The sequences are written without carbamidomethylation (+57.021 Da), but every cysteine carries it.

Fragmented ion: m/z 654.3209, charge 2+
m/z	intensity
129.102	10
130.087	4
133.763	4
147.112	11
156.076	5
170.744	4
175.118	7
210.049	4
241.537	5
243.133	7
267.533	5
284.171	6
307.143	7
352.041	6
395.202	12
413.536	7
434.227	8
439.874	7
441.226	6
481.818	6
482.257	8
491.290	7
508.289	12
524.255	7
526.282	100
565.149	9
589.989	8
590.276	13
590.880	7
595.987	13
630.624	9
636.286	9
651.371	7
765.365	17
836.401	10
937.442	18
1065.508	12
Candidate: IEQTATTEASEK - 99%
Mods: none | Chemical formula: C53H90N14O24 | Theoretical neutral mass: 1306.6252 Da | Mass error: +1.5 ppm | Neutral mass: 1306.627 Da
What each peak is:
ion	m/z
y9	937.442
y7	765.365
y10	1065.508
y1	147.112
y8	836.401
y1-18	129.102
y4	434.227
b2	243.133
y10-18^2	524.255
y1-17	130.087

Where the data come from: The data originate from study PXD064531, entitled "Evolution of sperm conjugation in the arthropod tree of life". Sample details: organism: Cuerna striata; material: spermatostyles (pooled from several males); extract: SDS-PAGE gel slice, in-gel tryptic digest; fraction: gel slice 2. Proteolysis: trypsin. Note that the instrument was Orbitrap Fusion Lumos.